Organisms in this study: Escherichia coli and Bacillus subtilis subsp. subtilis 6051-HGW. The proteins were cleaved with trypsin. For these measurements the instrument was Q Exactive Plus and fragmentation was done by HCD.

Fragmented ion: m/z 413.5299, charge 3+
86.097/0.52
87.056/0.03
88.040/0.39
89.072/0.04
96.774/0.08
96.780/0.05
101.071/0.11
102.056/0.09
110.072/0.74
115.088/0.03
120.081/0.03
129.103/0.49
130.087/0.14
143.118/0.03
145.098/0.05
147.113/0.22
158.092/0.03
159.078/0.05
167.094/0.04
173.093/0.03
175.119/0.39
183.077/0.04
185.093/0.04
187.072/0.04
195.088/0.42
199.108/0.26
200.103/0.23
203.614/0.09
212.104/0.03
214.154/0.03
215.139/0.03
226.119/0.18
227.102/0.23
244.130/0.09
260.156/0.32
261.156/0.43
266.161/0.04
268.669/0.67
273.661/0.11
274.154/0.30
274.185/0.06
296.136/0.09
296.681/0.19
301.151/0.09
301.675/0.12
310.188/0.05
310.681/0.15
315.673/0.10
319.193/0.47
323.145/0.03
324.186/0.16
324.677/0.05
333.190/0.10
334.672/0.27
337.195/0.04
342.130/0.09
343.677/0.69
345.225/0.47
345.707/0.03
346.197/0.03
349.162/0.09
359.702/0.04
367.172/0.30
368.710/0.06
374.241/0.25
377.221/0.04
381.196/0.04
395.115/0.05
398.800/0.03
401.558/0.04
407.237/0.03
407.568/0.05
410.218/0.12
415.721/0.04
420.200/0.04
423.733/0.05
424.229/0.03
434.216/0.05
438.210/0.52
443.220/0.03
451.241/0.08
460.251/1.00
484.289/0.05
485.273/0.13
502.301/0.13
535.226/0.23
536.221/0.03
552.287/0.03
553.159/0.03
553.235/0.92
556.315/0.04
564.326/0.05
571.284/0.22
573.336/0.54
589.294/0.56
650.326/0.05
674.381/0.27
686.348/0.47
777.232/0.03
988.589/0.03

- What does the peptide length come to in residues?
  Number of residues: 12.

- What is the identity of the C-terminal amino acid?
  Arginine, symbol R.

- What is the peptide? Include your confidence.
  1) HGTAADPEDAVR - 0.99

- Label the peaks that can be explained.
  175.12: y1
274.19: y2
345.23: y3
460.25: y4
589.29: y5
686.35: y6
343.68: y6++
195.09: b2
296.14: b3
367.17: b4
438.21: b5
553.24: b6
158.09: y1-NH3
443.22: y4-NH3
571.28: y5-H2O
334.67: y6-H2O++
349.16: b4-H2O
420.20: b5-H2O
535.23: b6-H2O
167.09: a2
410.22: a5
145.10: TA-CO internal
159.08: GT internal
173.09: TA internal
187.07: AD internal
199.11: PE-CO internal
226.12: TAA-H2O internal
227.10: PE internal
244.13: TAA internal
301.15: GTAA internal
342.13: DPE internal
88.04: imm D
102.06: imm E
110.07: imm H
Probable second peptide in the scan: HKANLTAQINK (3+, m/z 413.24): y1 147.11, y2 261.16, b2 266.16, y3 374.24, b4 451.24, y4 502.30, b5 564.33, y5 573.34, y6 674.38